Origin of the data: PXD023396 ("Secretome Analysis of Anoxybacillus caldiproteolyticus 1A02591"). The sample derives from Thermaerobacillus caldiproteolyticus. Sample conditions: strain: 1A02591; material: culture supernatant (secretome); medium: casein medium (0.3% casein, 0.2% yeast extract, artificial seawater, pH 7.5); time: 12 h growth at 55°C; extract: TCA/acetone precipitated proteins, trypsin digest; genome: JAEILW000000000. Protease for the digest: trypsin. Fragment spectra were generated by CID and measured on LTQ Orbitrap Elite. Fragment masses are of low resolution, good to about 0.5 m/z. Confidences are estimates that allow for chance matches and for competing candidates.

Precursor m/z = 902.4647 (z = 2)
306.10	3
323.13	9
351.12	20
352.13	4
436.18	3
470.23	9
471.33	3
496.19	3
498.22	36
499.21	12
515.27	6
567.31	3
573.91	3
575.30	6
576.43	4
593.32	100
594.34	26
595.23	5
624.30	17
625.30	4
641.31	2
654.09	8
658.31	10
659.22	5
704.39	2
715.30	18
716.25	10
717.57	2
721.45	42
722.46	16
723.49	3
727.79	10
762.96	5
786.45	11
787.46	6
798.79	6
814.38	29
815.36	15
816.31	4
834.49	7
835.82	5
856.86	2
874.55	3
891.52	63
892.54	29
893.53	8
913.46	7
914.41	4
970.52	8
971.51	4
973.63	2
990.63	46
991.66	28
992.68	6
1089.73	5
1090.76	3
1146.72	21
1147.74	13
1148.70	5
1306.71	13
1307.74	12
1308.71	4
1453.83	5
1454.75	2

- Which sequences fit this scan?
  [Gln->pyro-Glu]-QPAAFC[Carbamidomethyl]GVVGLKPTYGR
Estimated probability: 0.99

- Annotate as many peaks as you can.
  593.32 = y5, 891.52 = y8, 990.63 = y9, 721.45 = y6, 498.22 = b5, 814.38 = b8, 892.54 = y8 iso1, 991.66 = y9 iso1, 594.34 = y5 iso1, 1146.72 = y11, 351.12 = b4, 715.30 = b7, 722.46 = y6 iso1, 815.36 = b8 iso1, 1306.71 = y12, 1147.74 = y11 iso1, 1307.74 = y12 iso1, 499.21 = b5 iso1, 727.79 = y13 2+, 716.25 = b7 iso1, 658.31 = b6, 470.23 = a5, 323.13 = a4, 970.52 = b10, 654.09 = y12 2+, 913.46 = b9, 834.49 = y7, 575.30 = y5-H2O, 762.96 = y14 2+, 1089.73 = y10, 659.22 = b6 iso1, 1453.83 = y13, 914.41 = b9 iso1, 971.51 = b10 iso1, 352.13 = b4 iso1, 1308.71 = b13, 573.91 = y11 2+, 874.55 = y8-NH3, 496.19 = y4, 1090.76 = y10 iso1, 704.39 = y6-NH3, 1454.75 = y13 iso1, 973.63 = y9-NH3, 641.31 = b6-NH3